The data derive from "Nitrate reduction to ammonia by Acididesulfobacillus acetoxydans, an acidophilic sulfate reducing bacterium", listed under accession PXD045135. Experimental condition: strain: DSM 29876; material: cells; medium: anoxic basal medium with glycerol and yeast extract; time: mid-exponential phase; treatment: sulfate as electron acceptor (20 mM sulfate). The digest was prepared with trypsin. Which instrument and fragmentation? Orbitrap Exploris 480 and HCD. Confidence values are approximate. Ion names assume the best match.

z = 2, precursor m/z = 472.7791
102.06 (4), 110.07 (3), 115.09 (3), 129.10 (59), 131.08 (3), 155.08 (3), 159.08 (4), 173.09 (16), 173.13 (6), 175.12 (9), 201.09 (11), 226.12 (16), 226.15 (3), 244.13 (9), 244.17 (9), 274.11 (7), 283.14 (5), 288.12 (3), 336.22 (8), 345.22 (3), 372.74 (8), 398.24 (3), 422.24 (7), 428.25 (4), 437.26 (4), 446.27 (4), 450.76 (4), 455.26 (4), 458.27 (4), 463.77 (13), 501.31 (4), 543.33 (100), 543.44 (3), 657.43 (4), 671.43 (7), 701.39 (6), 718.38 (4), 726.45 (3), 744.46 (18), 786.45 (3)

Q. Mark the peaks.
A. y1-H2O (129.10), y7 (744.46), a2 (173.09), precursor-H2O++ (463.77), b2 (201.09), y2 (244.17), y7++ (372.74), b7 (701.39), y8-H2O++ (428.25), y6 (657.43), y8++ (437.26), Imm-E (102.06), b3 (288.12), y7-H2O (726.45), y4-H2O (398.24), y2-H2O (226.15)

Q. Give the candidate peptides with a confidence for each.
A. AESLKATPK (0.99)
Probable co-eluting peptide: TGDKPGITR [z=2] - b2 (159.08), y1 (175.12), b3 (274.11), y4 (446.27), y5 (543.33), y7 (786.45)